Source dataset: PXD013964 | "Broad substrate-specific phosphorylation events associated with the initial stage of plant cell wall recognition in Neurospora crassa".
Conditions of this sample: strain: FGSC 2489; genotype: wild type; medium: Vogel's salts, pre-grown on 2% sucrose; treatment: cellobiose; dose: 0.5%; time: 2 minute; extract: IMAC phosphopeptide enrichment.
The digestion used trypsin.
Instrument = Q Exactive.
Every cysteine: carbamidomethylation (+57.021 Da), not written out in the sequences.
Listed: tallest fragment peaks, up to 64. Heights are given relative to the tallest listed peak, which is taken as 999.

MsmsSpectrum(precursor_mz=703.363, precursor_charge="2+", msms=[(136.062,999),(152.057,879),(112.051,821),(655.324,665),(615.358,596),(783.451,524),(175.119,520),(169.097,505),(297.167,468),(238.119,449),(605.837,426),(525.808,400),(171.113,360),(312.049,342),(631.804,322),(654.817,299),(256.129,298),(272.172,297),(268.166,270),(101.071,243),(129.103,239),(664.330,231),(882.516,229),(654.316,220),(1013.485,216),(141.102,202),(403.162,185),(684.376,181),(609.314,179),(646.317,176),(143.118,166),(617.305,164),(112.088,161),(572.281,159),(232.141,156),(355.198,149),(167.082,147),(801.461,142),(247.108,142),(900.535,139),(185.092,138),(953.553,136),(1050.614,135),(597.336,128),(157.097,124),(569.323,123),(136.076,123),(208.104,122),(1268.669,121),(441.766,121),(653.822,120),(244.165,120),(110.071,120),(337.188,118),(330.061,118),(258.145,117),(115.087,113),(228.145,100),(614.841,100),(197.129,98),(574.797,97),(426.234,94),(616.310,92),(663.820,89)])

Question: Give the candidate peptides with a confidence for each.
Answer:
- VASPAVVS[Phospho]PGTGKR - 99%

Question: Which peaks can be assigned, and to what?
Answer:
615.358  y6
783.451  y8-H3PO4
175.119  y1
238.119  int(ASP-H2O)
525.808  y11-H3PO4++
171.113  b2
256.129  int(ASP)
268.166  int(PAV)
882.516  y9-H3PO4
684.376  y7-H3PO4
143.118  a2
112.088  immonium R-NH3
355.198  b4
953.553  y10-H3PO4
1050.614  y11-H3PO4
569.323  y12-H3PO4++
441.766  y9-H3PO4++
337.188  b4-H2O
258.145  b3
574.797  y11++
426.234  b5
616.310  b13++

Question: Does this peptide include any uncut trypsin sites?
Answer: 1, on the C-terminal side of K13.

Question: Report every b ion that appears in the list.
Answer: b2, b3, b4, b5 and b13.

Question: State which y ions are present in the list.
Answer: y1, y6 and y11.

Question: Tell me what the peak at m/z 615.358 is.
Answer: The ion at m/z 615.358 is y6, corresponding to the last 6 residues (PGTGKR), charge 1+.